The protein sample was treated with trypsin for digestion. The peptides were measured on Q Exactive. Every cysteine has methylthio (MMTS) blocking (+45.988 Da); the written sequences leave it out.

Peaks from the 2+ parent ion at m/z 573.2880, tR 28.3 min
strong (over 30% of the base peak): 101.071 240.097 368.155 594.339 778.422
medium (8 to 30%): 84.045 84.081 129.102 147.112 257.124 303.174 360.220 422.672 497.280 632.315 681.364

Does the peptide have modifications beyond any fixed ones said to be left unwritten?
Yes, as follows: cyclisation to pyroglutamate on the N-terminus.

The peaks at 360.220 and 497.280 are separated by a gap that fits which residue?
The residue mass of histidine (H) is 137.059, which matches the gap of 137.060.

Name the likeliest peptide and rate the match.
1. [-17.0265]-QQQPSPHNVK - almost certain, 99%

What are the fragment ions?
a1 = 84.045 | imm(K-NH3) = 84.081 | imm(Q) = 101.071 | y1-H2O = 129.102 | y1 = 147.112 | b2 = 240.097 | QQ internal = 257.124 | y3 = 360.220 | b3 = 368.155 | y4 = 497.280 | y5 = 594.339 | PSPHNV internal = 632.315 | y6 = 681.364 | y7 = 778.422

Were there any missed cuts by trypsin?
The peptide contains none.

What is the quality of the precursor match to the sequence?
Referenced to the computed m/z of 573.2885, the error is -0.9 ppm.

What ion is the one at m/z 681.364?
Ion: y6. m/z: 681.364. Corresponds to the last 6 residues (SPHNVK), charge 1+.